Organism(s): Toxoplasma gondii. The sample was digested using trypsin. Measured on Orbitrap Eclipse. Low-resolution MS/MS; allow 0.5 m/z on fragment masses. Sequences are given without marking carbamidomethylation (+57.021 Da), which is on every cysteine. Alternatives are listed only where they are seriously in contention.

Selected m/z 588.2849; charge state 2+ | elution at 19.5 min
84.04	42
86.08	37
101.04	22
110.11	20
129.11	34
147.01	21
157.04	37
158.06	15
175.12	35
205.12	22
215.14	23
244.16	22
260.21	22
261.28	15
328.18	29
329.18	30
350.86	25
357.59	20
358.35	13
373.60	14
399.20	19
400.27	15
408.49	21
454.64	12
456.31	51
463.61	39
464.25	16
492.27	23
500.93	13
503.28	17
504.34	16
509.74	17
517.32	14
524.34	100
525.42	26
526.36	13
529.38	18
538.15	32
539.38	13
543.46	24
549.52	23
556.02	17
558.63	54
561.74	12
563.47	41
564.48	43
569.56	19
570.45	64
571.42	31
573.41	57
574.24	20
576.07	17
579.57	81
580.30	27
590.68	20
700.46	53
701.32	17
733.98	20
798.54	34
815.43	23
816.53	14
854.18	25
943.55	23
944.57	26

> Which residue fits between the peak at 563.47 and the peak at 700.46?
Subtraction gives 136.99, which matches the residue mass of histidine (H) (137.06).

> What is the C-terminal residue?
Arginine, i.e. R.

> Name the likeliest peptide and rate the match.
TMQDHAAVFR (99%)

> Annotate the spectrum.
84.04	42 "?"
86.08	37 "?"
101.04	22 "?"
110.11	20 "imm H"
129.11	34 "?"
147.01	21 "?"
157.04	37 "y1-H2O"
158.06	15 "?"
175.12	35 "y1"
205.12	22 "a2"
215.14	23 "b2-H2O"
244.16	22 "?"
260.21	22 "?"
261.28	15 "?"
328.18	29 "?"
329.18	30 "?"
350.86	25 "y6 2+"
357.59	20 "?"
358.35	13 "?"
373.60	14 "?"
399.20	19 "?"
400.27	15 "?"
408.49	21 "y7 2+"
454.64	12 "?"
456.31	51 "?"
463.61	39 "?"
464.25	16 "?"
492.27	23 "y4"
500.93	13 "?"
503.28	17 "?"
504.34	16 "?"
509.74	17 "?"
517.32	14 "?"
524.34	100 "?"
525.42	26 "?"
526.36	13 "?"
529.38	18 "?"
538.15	32 "y9 2+"
539.38	13 "?"
543.46	24 "?"
549.52	23 "?"
556.02	17 "?"
558.63	54 "?"
561.74	12 "?"
563.47	41 "y5"
564.48	43 "?"
569.56	19 "?"
570.45	64 "?"
571.42	31 "?"
573.41	57 "?"
574.24	20 "?"
576.07	17 "?"
579.57	81 "p-H2O 2+"
580.30	27 "?"
590.68	20 "?"
700.46	53 "y6"
701.32	17 "y6 M+1"
733.98	20 "?"
798.54	34 "?"
815.43	23 "y7"
816.53	14 "y7 M+1"
854.18	25 "?"
943.55	23 "y8"
944.57	26 "?"

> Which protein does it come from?
Succinate dehydrogenase [ubiquinone] flavoprotein subunit, mitochondrial (TGME49_215590, A0A125YI83), residues 538 to 547.